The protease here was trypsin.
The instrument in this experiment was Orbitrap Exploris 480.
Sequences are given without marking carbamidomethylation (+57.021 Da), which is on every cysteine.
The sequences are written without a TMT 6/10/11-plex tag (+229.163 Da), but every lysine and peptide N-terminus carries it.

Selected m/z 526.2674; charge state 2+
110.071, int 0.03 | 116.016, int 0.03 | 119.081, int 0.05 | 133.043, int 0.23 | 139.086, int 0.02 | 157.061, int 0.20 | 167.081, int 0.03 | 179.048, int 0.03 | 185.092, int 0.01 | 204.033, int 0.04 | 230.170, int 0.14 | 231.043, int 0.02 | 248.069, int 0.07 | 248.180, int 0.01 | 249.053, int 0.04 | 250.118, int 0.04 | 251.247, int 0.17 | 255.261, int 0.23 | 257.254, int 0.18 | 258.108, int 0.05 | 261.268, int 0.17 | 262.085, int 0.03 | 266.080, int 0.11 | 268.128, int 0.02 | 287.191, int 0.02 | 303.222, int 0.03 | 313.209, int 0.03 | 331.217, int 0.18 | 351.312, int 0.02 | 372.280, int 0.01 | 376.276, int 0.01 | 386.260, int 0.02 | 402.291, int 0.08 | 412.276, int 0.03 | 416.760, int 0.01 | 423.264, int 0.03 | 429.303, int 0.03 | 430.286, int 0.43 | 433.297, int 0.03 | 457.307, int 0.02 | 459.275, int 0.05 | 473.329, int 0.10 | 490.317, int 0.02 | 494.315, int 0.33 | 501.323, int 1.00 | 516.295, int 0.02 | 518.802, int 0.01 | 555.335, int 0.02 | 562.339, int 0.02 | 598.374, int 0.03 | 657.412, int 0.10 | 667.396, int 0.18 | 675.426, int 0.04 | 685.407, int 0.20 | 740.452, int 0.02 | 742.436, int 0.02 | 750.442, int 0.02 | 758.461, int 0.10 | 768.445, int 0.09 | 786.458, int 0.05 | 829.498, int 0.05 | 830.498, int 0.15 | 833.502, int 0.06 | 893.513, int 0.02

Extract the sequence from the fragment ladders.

The neutral mass of the precursor (m/z 526.2674, 2+) is 1050.520 Da.

b series, read from the N-terminus, beginning at a proton (1.007):
b1 331.217: +330.210 = T with the terminal +229.16
b2 430.286: +99.069 = V
b3 501.323: +71.037 = A
b4 598.374: +97.051 = P
b5 685.407: +87.033 = S
b6 786.458: +101.051 = T
(MH+ - H2O) less the final b ion: 247.06 = maybe C(+57.02) + S; order not shown

The steps fix TVAPST[247.06], where a mass stands for residues that they leave open.

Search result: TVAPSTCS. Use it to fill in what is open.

247.06: C[+57.0215]S, 247.063 by calculation
Its calculated mass is 1050.522 Da, and the precursor gives 1050.520.

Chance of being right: 99%
Annotated peaks:
133.04,imm. C(cam)
167.08,internal-PS-H2O
185.09,internal-PS
230.17,cleaved tag
248.07,y(2)-H2O
262.09,internal-TC
266.08,y(2)
303.22,a(1)
331.22,b(1)
402.29,a(2)
412.28,b(2)-H2O
430.29,b(2)
473.33,a(3)
501.32,b(3)
598.37,b(4)
657.41,a(5)
667.40,b(5)-H2O
685.41,b(5)
758.46,a(6)
768.45,b(6)-H2O
786.46,b(6)